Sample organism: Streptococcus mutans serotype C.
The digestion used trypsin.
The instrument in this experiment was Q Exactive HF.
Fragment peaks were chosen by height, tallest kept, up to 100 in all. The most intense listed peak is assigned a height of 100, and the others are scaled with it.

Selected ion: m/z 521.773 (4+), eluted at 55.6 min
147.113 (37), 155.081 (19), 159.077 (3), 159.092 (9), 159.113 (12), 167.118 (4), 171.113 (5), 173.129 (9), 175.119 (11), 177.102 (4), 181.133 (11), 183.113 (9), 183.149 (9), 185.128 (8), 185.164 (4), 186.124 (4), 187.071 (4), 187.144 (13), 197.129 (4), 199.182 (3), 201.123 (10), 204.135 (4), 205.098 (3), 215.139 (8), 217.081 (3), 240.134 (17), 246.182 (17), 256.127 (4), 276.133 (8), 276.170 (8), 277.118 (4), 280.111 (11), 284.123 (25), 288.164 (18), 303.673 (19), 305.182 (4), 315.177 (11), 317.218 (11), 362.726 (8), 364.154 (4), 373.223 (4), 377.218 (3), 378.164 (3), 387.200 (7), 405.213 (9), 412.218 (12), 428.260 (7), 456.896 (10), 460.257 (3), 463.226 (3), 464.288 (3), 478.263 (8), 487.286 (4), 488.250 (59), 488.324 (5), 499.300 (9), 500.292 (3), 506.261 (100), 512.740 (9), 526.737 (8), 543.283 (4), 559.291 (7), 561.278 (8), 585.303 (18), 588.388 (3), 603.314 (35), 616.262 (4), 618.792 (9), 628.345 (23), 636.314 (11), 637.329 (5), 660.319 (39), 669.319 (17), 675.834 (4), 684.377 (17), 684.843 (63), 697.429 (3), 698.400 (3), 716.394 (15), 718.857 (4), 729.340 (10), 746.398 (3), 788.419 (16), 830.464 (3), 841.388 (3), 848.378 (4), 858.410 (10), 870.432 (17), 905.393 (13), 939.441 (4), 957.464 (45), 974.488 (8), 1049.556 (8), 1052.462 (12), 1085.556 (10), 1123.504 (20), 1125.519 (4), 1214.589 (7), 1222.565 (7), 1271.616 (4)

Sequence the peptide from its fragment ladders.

Precursor m/z = 521.773, charge = 4+, neutral mass = 2083.063 Da.

From a start of water plus a proton (19.018), the y ions read from the C-terminal end:
y1 147.113: +128.095 = K
y2 246.182: +99.069 = V
y3 317.218: +71.036 = A
y4 464.288: +147.070 = F
y6 684.377: +220.089 = a gap, perhaps G + Y
y8 870.432: +186.055 = a gap, perhaps A + D, or E + G
y9 957.464: +87.032 = S
y10 1085.556: +128.092 = K
y11 1214.589: +129.033 = E
y12 1271.616: +57.027 = G
Last y ion to whole peptide (MH+): 812.45 = a gap that this step does not resolve

Start at 1.007 (a proton) and follow the b series from the N-terminus:
b2 276.170: +275.163 = a gap, perhaps F + K
b3 405.213: +129.043 = E
b4 506.261: +101.048 = T
b5 603.314: +97.053 = P
b6 716.394: +113.080 = L/I

The complement of y 1271.616 lies 97.07 from b 716.394: P

Combined: [275.163 Da]ETPLPGEKS[186.055 Da][220.089 Da]FAVK. These steps give only the mass of each gap. Read L as L or I.

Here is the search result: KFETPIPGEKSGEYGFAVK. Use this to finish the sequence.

275.163 = KF (calculated 275.163)
186.055 = GE (calculated 186.064)
220.089 = YG (calculated 220.085)
The whole peptide comes to 2083.063 Da, against 2083.063 measured.

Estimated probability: 99%
Fragment annotation: 147.11 -> y1+ | 246.18 -> y2+ | 317.22 -> y3+ | 159.11 -> y3++ | 464.29 -> y4+ | 684.38 -> y6+ | 870.43 -> y8+ | 957.46 -> y9+ | 1085.56 -> y10+ | 543.28 -> y10++ | 1214.59 -> y11+ | 1271.62 -> y12+ | 636.31 -> y12++ | 684.84 -> y13++ | 456.90 -> y13+++ | 276.17 -> b2+ | 405.21 -> b3+ | 506.26 -> b4+ | 603.31 -> b5+ | 716.39 -> b6+ | 939.44 -> y9-H2O+ | 675.83 -> y13-H2O++ | 387.20 -> b3-H2O+ | 488.25 -> b4-H2O+ | 585.30 -> b5-H2O+ | 377.22 -> a3+ | 478.26 -> a4+ | 155.08 -> internal PG | 159.08 -> internal GE-CO | 171.11 -> internal AV | 177.10 -> internal GF-CO | 187.07 -> internal GE | 205.10 -> internal GF | 276.13 -> internal GFA | 277.12 -> internal FE | 284.12 -> internal PGE | 378.16 -> internal FET | 412.22 -> internal PGEK